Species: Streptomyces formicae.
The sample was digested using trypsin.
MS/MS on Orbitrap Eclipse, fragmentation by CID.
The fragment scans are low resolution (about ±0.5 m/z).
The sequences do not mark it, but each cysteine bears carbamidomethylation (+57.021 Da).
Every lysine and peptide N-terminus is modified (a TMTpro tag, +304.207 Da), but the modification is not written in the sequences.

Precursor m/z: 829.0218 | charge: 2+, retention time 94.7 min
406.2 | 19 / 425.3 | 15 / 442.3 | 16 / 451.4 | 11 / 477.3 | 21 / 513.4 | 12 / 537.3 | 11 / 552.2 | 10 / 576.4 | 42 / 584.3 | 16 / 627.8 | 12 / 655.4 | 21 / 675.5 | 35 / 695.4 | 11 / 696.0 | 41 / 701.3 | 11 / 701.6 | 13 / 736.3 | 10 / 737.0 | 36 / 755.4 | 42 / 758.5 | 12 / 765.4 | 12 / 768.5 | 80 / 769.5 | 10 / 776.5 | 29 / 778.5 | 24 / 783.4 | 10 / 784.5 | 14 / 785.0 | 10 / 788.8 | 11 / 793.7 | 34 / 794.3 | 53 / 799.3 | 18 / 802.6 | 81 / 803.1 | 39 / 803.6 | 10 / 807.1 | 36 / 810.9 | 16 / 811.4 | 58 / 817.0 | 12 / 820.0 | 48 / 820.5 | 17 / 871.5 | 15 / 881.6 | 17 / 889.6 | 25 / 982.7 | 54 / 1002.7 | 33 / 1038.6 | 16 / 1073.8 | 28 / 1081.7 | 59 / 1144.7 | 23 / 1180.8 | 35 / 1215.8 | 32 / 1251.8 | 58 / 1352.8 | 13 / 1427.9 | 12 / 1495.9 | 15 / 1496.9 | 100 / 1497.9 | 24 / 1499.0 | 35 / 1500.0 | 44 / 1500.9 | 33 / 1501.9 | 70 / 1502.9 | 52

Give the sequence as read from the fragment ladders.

For the precursor at m/z 829.0218 in charge state 2+, the neutral mass is 1656.029 Da.

In the y series, reading runs from the C-terminus and begins at water plus a proton (19.018):
y 442.3: +423.3 = a gap (residues unknown)
y 513.4: +71.1 = A
y 584.3: +70.9 = A
y 655.4: +71.1 = A
y 768.5: +113.1 = L/I
y 881.6: +113.1 = L/I
y 982.7: +101.1 = T
y 1081.7: +99.0 = V
y 1180.8: +99.1 = V
y 1251.8: +71.0 = A
From the final y ion to the full peptide (MH+): 405.2 = T with the terminal +304.21

b ions read from the N-terminal end; the starting point is a proton (1.007):
b1 406.2: +405.2 = T with the terminal +304.21
b2 477.3: +71.1 = A
b3 576.4: +99.1 = V
b4 675.5: +99.1 = V
b5 776.5: +101.0 = T
b6 889.6: +113.1 = L/I
b7 1002.7: +113.1 = L/I
b8 1073.8: +71.1 = A
b9 1144.7: +70.9 = A
b10 1215.8: +71.1 = A
Subtracting water and the last b ion from MH+: 423.2 = a gap (residues unknown)

These singly charged ions give only part of the sequence: TAVVTLLAAA<423.3>. L = Leu or Ile.

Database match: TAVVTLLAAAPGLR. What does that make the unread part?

PGLR weighs 423.259, for the gap of 423.3.
Peptide mass: 1656.026 Da (calculated).

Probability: 99%
Fragment ions:
mz,ion
406.2,b(1)
425.3,y(4)-NH3
442.3,y(4)
477.3,b(2)
513.4,y(5)
576.4,b(3)
584.3,y(6)
655.4,y(7)
675.5,b(4)
758.5,b(5)-H2O
768.5,y(8)
769.5,y(8) 13C
776.5,b(5)
820.0,prec-H2O++
871.5,b(6)-H2O
881.6,y(9)
889.6,b(6)
982.7,y(10)
1002.7,b(7)
1073.8,b(8)
1081.7,y(11)
1144.7,b(9)
1180.8,y(12)
1215.8,b(10)
1251.8,y(13)